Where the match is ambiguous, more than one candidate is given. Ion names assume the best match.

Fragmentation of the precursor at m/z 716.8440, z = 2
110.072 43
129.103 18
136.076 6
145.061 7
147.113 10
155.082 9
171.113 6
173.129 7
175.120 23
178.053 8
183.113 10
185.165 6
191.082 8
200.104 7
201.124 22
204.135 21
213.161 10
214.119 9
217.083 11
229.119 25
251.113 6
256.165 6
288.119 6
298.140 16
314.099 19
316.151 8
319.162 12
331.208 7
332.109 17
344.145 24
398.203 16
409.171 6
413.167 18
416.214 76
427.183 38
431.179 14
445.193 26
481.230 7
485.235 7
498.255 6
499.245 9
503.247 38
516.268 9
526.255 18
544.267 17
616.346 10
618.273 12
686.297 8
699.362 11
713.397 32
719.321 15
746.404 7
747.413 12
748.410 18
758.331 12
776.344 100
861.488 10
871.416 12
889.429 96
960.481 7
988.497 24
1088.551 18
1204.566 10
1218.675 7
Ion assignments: 147.113 [y(1) +K] | 204.135 [y(2) +G] | 319.162 [y(3) +N(deam)] | 416.214 [y(4) +P] | 503.247 [y(5) +S] | 618.273 [y(6) +D] | 719.321 [y(7) +T] | 776.344 [y(8) +G] | 889.429 [y(9) +L] | 988.497 [y(10) +V] | 1204.566 [y(12) +DT] | 229.119 [b(2) +LD] | 344.145 [b(3) +D] | 445.193 [b(4) +T] | 544.267 [b(5) +V] | 129.103 [y(1)-H2O] | 398.203 [y(4)-H2O] | 485.235 [y(5)-H2O] | 758.331 [y(8)-H2O] | 871.416 [y(9)-H2O] | 427.183 [b(4)-H2O] | 526.255 [b(5)-H2O] | 201.124 [a(2)] | 316.151 [a(3)] | 516.268 [a(5)] | 171.113 [internal-LG] | 185.165 [internal-VL-CO] | 213.161 [internal-VL] | 217.083 [internal-DT] | 314.099 [internal-DDT-H2O] | 332.109 [internal-DDT] | 431.179 [internal-DDTV]
Shortlist:
1. LDDTVLGTDSPN(deam)GK - 99%
Modifications: deamidation on N12
Elemental formula: C59H97N15O26
Explained intensity: 67%
Precursor neutral mass: 1431.673 Da

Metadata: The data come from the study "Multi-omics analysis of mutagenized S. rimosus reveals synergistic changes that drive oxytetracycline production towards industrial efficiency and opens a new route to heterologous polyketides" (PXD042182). Species sampled: Streptomyces rimosus subsp. rimosus. Sample details: material: cells. Cleavage enzyme: trypsin. MS used: Q Exactive HF. Charge deconvolution was applied to those fragments whose charge was readable.